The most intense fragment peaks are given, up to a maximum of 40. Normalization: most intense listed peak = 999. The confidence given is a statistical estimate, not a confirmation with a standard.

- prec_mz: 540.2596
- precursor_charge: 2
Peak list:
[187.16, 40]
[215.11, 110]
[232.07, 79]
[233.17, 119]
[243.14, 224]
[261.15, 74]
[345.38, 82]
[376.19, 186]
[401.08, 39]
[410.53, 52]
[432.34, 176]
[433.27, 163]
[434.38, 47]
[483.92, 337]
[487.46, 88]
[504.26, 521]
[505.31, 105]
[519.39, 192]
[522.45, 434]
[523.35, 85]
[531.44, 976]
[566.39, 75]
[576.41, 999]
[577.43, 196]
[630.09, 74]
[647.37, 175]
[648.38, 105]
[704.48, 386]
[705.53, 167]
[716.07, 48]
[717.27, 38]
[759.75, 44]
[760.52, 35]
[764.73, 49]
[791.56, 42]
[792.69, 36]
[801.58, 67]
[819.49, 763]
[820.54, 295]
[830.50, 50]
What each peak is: 345.38: y3; 432.34: y4; 519.39: y5; 576.41: y6; 647.37: y7; 704.48: y8; 819.49: y9; 410.53: y9^2+; 483.92: y10^2+; 261.15: b2; 376.19: b3; 433.27: b4; 504.26: b5; 648.38: b7; 215.11: y2-NH3; 801.58: y9-H2O; 243.14: b2-H2O; 830.50: b9-H2O; 233.17: a2; 531.44: parent-H2O^2+; 434.38: b4 isotope; 505.31: b5 isotope; 577.43: y6 isotope; 705.53: y8 isotope; 820.54: y9 isotope
Candidate: [+42.0106]-AFDGAGSSLGR, fairly confident, 85% / anything else, doubtful, 15%
Molecular formula: C45H70N14O17; Calculated mass: 1078.5043 Da; Explained intensity: 84%; Bonds covered: 8 of 10; From protein: RelA-associated inhibitor (PPP1R13L, Q8WUF5); Species: Homo sapiens; Measured neutral mass: 1078.505 Da

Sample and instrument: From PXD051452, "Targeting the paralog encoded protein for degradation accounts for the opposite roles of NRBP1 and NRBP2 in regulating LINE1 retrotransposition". The origin of the sample is Homo sapiens. Conditions of this sample: strain: MCF-7; material: cells; extract: immunoprecipitate, in-gel trypsin digest. The peptides result from digestion with trypsin. Fragment tolerance: 0.5 m/z.